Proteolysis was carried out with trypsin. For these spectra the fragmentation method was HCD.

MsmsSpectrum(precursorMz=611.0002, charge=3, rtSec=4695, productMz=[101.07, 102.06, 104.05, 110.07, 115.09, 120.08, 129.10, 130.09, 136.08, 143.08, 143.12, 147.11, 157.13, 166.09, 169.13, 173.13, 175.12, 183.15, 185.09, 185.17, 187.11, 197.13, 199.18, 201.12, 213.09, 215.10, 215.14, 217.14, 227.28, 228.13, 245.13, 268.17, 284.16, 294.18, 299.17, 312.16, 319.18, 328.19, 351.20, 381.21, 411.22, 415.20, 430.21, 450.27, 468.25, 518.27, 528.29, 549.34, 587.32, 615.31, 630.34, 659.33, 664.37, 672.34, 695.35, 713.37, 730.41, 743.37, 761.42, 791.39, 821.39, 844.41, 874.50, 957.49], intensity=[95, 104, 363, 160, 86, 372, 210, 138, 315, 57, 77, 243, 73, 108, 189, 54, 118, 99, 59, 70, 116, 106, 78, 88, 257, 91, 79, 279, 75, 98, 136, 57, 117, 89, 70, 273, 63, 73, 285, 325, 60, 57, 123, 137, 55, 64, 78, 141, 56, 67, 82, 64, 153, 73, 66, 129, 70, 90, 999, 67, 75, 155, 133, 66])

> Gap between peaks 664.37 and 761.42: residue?
The distance between the peaks is 97.05, which fits the residue mass of proline (P), 97.05.

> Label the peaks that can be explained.
imm(Q) at 101.07; imm(M) at 104.05; imm(F) at 120.08; y1-H2O at 129.10; y1-NH3 at 130.09; y1 at 147.11; internal PV-CO at 169.13; internal PD-CO at 185.09; internal VS at 187.11; internal PV at 197.13; internal PD at 213.09; internal DV at 215.10; a2 at 217.14; b2 at 245.13; internal PVS at 284.16; y2 at 294.18; internal LGQ at 299.17; internal PDV at 312.16; y3 at 351.20; y7++ at 381.21; internal PDVV at 411.22; internal PVSM at 415.20; b4 at 430.21; y4 at 450.27; internal PDVVG at 468.25; internal PVSML at 528.29; y5 at 549.34; internal PDVVGF at 615.31; y6 at 664.37; b7-H2O at 695.35; b7 at 713.37; y7 at 761.42; b8 at 844.41; y8 at 874.50; b9 at 957.49

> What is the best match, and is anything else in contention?
MLGQPVSMLIPDVVGFK, probability 0.99

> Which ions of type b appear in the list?
b2, b4, b7, b8 and b9.

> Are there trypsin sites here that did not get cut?
No missed sites.

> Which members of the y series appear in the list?
y1, y2, y3, y4, y5, y6, y7 and y8.

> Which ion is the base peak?
That peak, m/z 761.42, is y7: the last 7 residues (PDVVGFK), charge 1+.